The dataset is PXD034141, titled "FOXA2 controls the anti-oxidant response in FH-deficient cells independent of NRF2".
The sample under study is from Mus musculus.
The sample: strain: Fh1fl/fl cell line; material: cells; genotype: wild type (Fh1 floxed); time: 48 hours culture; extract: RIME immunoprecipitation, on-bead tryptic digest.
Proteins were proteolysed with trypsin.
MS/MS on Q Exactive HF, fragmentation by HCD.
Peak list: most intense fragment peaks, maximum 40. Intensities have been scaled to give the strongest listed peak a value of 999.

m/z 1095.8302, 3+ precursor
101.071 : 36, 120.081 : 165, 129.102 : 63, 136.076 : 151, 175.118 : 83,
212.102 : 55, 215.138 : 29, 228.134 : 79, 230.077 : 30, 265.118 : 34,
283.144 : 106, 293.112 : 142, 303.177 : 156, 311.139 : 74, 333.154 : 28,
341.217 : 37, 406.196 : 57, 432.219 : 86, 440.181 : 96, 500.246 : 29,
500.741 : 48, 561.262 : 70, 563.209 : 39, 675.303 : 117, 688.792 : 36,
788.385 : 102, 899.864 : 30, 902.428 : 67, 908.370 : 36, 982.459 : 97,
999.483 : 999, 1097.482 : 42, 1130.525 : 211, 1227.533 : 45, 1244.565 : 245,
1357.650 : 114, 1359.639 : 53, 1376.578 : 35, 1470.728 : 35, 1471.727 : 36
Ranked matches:
- ADN[Deamidated]NFN[Deamidated]KEQQNAFYEILNMPNLNEEQR (unlikely)
- ADNN[Deamidated]FN[Deamidated]KEQQNAFYEILNMPNLNEEQR (unlikely)
- ADN[Deamidated]NFNKEQQN[Deamidated]AFYEILNMPNLNEEQR (unlikely)
- ADNN[Deamidated]FNKEQQN[Deamidated]AFYEILNMPNLNEEQR (unlikely)
The peaks do not settle the modification site.
Observed mass: 3284.469 Da
Marked peaks (best match): imm. Q 101.071, imm. F 120.081, imm. Y 136.076, y1+ 175.118, internal PN 212.102, internal LN 228.134, internal N[Deamidated]N 230.077, internal YE-CO 265.118, internal FY-CO 283.144, internal YE 293.112, y2+ 303.177, internal FY 311.139, internal NAF 333.154, internal ILN 341.217, internal YEI 406.196, y3+ 432.219, internal FYE 440.181, y8++ 500.246, y4+ 561.262, b5+ 563.209, y5+ 675.303, b12++ 688.792, y6+ 788.385, b15-NH3++ 899.864, y7+ 902.428, b15++ 908.370, y8-NH3+ 982.459, y8+ 999.483, y9+ 1130.525, y10-NH3+ 1227.533, y10+ 1244.565, y11+ 1357.650, b12+ 1376.578, y12+ 1470.728, y12+ isotope 1471.727